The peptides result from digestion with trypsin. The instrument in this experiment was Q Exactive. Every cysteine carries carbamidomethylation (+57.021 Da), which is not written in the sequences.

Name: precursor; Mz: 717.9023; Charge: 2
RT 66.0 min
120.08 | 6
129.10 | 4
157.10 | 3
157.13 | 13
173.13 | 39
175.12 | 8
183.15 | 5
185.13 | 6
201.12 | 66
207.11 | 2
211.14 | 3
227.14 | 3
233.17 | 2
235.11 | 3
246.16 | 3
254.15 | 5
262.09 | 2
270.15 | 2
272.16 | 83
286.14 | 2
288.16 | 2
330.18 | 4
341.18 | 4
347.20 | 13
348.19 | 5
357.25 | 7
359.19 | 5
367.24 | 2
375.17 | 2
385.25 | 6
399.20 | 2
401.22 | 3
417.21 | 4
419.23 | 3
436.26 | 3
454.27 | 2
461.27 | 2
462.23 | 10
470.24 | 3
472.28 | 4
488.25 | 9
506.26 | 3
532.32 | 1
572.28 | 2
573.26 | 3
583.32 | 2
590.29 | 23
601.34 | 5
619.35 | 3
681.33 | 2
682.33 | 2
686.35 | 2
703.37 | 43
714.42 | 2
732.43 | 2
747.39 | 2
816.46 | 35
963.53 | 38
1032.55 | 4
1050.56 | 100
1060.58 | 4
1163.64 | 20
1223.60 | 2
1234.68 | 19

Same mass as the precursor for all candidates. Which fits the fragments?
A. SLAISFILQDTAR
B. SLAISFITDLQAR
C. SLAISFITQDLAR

A, that is, SLAISFILQDTAR.

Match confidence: secure, 99%
Fragment ions: 120.08 imm(F), 157.13 internal-LA-CO, 173.13 a2+, 175.12 y1+, 185.13 internal-LA, 201.12 b2+, 207.11 internal-SF-CO, 235.11 internal-SF, 246.16 y2+, 254.15 b3-H2O+, 272.16 b3+, 330.18 internal-ISF-H2O, 347.20 y3+, 348.19 internal-ISF, 357.25 a4+, 367.24 b4-H2O+, 385.25 b4+, 419.23 internal-AISF, 454.27 b5-H2O+, 461.27 internal-ISFI, 462.23 y4+, 472.28 b5+, 572.28 y5-H2O+, 573.26 y5-NH3+, 590.29 y5+, 601.34 b6-H2O+, 619.35 b6+, 686.35 y6-NH3+, 703.37 y6+, 714.42 b7-H2O+, 732.43 b7+, 816.46 y7+, 963.53 y8+, 1032.55 y9-H2O+, 1050.56 y9+, 1163.64 y10+, 1234.68 y11+